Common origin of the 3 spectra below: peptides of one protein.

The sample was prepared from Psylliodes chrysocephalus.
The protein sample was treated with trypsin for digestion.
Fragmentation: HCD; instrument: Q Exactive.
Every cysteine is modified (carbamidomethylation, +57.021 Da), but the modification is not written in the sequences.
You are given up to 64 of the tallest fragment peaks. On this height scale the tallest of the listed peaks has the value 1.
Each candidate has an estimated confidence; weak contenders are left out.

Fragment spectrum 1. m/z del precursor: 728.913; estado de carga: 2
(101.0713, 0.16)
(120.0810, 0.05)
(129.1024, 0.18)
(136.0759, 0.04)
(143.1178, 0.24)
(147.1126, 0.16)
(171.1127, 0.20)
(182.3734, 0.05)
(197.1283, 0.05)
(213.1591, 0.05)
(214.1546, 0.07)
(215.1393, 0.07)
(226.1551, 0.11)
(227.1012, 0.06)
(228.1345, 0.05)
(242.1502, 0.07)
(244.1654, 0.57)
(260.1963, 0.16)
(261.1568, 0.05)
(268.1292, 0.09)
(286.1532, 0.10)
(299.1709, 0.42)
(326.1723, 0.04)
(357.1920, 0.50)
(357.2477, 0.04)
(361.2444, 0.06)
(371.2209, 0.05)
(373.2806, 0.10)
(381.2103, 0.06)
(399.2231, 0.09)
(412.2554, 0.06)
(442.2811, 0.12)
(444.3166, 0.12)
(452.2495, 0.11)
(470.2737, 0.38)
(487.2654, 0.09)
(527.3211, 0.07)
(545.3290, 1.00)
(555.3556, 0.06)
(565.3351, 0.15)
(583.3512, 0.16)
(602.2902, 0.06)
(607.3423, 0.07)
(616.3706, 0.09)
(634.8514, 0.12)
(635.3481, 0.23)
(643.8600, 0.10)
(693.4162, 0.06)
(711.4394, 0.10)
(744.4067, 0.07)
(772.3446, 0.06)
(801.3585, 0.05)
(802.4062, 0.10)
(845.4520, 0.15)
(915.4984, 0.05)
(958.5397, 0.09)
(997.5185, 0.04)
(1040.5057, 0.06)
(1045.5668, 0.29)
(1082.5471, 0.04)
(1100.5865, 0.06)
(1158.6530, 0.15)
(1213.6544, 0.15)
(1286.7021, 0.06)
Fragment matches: y1 +K (147.11), y2 +P (244.17), y3 +L (357.25), y5 +SY (607.34), y6 +H (744.41), y7 +T (845.45), y8 +L (958.54), y9 +S (1045.57), y10 +L (1158.65), y11 +Q (1286.70), y11²⁺ (643.86), b2 +AV (171.11), b3 +Q (299.17), b4 +L (412.26), b11 (1213.65), y1-H2O (129.10), y2-H2O (226.16), y11-H2O²⁺ (634.85), y11-NH3²⁺ (635.35), a2 (143.12), imm(Q) (101.07), imm(Y) (136.08)
Top hit: AVQLSLTHSYLPK, 99%

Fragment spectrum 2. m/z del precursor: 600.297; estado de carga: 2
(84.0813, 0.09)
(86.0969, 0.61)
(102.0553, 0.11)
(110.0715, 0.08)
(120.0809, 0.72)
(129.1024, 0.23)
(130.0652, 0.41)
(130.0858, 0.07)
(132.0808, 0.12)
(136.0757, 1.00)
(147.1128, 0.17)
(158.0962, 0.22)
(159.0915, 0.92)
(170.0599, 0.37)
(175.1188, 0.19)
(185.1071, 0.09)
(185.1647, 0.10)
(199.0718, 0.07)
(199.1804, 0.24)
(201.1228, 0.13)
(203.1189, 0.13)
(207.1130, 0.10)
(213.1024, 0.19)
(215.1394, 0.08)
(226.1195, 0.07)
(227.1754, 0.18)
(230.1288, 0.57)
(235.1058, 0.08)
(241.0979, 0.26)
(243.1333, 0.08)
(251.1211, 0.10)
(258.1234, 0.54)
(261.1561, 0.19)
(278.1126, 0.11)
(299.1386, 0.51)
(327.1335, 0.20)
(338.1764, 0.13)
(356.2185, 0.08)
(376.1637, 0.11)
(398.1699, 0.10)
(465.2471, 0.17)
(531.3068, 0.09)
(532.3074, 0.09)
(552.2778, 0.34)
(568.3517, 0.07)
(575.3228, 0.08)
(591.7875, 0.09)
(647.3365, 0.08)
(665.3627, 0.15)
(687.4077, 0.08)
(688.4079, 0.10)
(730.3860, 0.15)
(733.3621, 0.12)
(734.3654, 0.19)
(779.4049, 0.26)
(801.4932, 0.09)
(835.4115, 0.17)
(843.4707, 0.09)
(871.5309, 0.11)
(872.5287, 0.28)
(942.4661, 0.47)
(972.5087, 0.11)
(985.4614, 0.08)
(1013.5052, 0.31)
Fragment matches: y1 +K (147.11), y2 +N (261.16), y4 +GF (465.25), y5 +S (552.28), y6 +L (665.36), y7 +N (779.40), y8 +Y (942.47), y9 +A (1013.51), b2 +WA (258.12), y1-H2O (129.10), y1-NH3 (130.09), a2 (230.13), p-NH3²⁺ (591.79), internal LS (201.12), internal AY-CO (207.11), internal AY (235.11), internal YN (278.11), imm(K-NH3) (84.08), imm(L/I) (86.10), imm(F) (120.08), imm(Y) (136.08), imm(W) (159.09)
Top hit: WAYNLSGFNK, 99%

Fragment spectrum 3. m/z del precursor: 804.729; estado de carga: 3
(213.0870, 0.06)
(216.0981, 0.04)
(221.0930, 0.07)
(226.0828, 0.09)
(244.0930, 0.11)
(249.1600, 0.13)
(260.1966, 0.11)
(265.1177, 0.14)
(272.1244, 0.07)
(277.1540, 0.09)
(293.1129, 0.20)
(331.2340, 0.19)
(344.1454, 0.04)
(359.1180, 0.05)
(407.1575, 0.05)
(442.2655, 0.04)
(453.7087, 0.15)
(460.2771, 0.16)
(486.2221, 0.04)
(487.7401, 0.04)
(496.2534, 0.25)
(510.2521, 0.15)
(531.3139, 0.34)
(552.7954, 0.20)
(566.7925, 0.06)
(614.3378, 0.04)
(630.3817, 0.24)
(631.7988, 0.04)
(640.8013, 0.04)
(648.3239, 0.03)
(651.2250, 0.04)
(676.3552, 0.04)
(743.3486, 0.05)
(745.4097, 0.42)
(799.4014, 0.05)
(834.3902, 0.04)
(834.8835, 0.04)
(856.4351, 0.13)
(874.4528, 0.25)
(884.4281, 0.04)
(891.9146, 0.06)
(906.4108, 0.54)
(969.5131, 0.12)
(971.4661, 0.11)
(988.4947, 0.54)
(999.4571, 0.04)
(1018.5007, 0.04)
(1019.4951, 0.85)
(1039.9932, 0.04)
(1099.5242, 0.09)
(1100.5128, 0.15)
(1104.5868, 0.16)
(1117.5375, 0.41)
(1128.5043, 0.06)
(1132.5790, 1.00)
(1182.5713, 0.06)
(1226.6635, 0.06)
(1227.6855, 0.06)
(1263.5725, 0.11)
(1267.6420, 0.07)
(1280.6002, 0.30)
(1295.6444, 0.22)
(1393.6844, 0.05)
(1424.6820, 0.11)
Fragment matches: y2 +LK (260.20), y3 +A (331.23), y4 +E (460.28), y5 +A (531.31), y6 +V (630.38), y7 +D (745.41), y8 +E (874.45), y9 +N (988.49), y10 +E (1117.54), y11 +Y (1280.60), y11²⁺ (640.80), y12 +L (1393.68), b2 +YG (221.09), b5 +LWR (676.36), b7 +DD (906.41), b7²⁺ (453.71), b8 +I (1019.50), b8²⁺ (510.25), b9 +L (1132.58), b9²⁺ (566.79), b10 +Y (1295.64), b10²⁺ (648.32), b11 +E (1424.68), b13²⁺ +NE (834.39), y4-H2O (442.27), y8-H2O (856.44), y9-NH3 (971.47), y10-H2O (1099.52), y10-NH3 (1100.51), y11-NH3 (1263.57), y11-H2O²⁺ (631.80), a9 (1104.59), a10 (1267.64), internal EN-CO (216.10), internal EN-H2O (226.08), internal EN (244.09), internal LY-CO (249.16), internal YE-CO (265.12), internal AEA (272.12), internal LY (277.15), internal YE (293.11), internal DDI (344.15), internal NED (359.12), internal YEN (407.16)
Top hit: YGLWRDDILYENEDVAEALK, 99%

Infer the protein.
Cytochrome b-c1 complex subunit 7 (PSYICH_LOCUS14193, A0A9P0GG24).

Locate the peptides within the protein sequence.
WAYNLSGFNK (18-27), YGLWRDDILYENEDVAEALK (28-47), AVQLSLTHSYLPK (64-76).

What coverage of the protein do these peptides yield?
43 of 110 residues; coverage 39%.